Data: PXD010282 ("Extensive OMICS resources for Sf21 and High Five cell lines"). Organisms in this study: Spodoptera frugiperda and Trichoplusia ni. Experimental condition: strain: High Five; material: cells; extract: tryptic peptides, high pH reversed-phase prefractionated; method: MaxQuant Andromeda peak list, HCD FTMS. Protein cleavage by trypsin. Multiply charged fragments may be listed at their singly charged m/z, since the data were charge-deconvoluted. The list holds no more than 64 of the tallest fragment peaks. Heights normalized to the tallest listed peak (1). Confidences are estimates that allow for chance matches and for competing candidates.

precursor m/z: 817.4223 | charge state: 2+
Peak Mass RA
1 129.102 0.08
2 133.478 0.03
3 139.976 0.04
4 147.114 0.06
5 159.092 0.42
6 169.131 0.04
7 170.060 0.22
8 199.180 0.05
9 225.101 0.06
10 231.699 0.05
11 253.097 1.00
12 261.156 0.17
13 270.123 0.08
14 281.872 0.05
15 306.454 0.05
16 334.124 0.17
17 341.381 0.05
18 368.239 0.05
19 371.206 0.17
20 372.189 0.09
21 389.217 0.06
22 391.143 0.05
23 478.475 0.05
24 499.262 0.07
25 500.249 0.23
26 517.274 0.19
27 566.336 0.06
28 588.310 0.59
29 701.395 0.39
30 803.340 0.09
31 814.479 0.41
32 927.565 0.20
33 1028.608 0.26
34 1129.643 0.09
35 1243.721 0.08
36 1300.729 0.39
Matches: {"WM(ox)GNTTLLLAQQNK": 0.99}
Formula: C71H116N20O22S
Matched intensity: 71%
Backbone bonds with an ion: 12 of 13
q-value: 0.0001
Precursor neutral mass: 1632.830 Da
Fragment annotation: 129.102 is y1-H2O, 147.114 is y1, 159.092 is Imm-W, 261.156 is y2, 270.123 is b2-CH4SO, 334.124 is b2, 371.206 is y3-H2O, 372.189 is y3-NH3, 389.217 is y3, 391.143 is b3, 499.262 is y4-H2O, 500.249 is y4-NH3, 517.274 is y4, 588.310 is y5, 701.395 is y6, 803.340 is b7-NH3, 814.479 is y7, 927.565 is y8, 1028.608 is y9, 1129.643 is y10, 1243.721 is y11, 1300.729 is y12